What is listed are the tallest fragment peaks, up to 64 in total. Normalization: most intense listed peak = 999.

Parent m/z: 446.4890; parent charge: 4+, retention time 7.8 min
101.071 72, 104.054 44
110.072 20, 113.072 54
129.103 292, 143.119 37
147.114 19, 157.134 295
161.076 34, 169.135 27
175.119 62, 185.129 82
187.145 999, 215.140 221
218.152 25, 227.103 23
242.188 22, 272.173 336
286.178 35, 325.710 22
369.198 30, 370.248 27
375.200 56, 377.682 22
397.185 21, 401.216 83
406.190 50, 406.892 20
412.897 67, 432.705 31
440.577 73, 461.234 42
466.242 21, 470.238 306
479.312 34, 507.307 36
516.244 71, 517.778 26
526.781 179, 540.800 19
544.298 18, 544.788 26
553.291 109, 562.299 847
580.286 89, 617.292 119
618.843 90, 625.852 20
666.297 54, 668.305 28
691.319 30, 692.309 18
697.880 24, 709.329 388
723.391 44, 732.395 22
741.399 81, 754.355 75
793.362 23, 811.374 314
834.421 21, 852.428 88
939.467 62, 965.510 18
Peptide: IGMSGSGLTHRPAGKDAK
Certainty: strong
Theoretical neutral mass: 1781.9207 Da
Matched intensity: 9%
Bonds covered: 6 of 17
Species: Acididesulfobacillus acetoxydans
Measured neutral mass: 1781.927 Da
Fragment assignments:
- 104.05: imm M
- 110.07: imm H
- 129.10: y1-H2O
- 143.12: a2
- 147.11: y1
- 218.15: y2
- 540.80: y10^2
- 625.85: y12^2
- 697.88: y14^2
- 732.40: y15-H2O^2
- 741.40: y15^2
Probable co-eluting peptide: TLALKGHTDEPR, charge 3, m/z 446.58; its peaks: y1 175.12, b2 215.14, y2 272.17, b3 286.18, y3 401.22, y4 516.24, y5 617.29, y6 754.36, y7 811.37, y8 939.47

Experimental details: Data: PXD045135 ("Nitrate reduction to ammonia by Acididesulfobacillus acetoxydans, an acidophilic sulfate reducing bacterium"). The analysed material came from Acididesulfobacillus acetoxydans. Experimental condition: strain: DSM 29876; material: cells; medium: anoxic basal medium with glycerol and yeast extract; time: mid-exponential phase; treatment: sulfate as electron acceptor (20 mM sulfate). Enzyme used for proteolysis: trypsin. Tandem mass spectra were obtained on Orbitrap Exploris 480 by means of HCD fragmentation.